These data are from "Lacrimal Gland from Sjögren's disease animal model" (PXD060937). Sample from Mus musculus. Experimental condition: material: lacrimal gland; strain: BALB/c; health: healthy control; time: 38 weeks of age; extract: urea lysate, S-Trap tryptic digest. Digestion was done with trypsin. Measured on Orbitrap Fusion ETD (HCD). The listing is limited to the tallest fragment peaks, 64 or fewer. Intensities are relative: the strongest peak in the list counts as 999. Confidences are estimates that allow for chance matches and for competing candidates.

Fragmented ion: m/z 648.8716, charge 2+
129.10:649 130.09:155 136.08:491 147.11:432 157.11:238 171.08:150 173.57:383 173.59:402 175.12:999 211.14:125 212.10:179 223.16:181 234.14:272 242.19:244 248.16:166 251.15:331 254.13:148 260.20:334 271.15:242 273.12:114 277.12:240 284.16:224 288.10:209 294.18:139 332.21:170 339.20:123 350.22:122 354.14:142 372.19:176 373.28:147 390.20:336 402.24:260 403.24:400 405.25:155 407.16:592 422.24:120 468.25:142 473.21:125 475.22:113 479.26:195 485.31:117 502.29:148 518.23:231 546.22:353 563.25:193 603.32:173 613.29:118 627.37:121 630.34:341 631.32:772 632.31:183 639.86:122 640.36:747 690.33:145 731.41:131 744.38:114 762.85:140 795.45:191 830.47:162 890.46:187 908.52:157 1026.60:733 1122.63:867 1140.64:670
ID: RNPVVTQLVDR
Probability correct: 0.99
Modifications: none; Chemical formula: C55H97N19O17; Error: -1.8 ppm; Bonds covered: 7 of 10; From protein: Carboxypeptidase D (Cpd, O89001); Location: 1014-1024; Species: Mus musculus
Peaks accounted for:
* 157.11 = y1-H2O
* 175.12 = y1
* 254.13 = b2-NH3
* 271.15 = b2
* 273.12 = y2-NH3
* 372.19 = y3-NH3
* 639.86 = p-H2O 2+
* 640.36 = p-NH3 2+
* 731.41 = y6
* 795.45 = b7
* 830.47 = y7
* 908.52 = b8
* 1026.60 = y9
* 1122.63 = b10
* 1140.64 = y10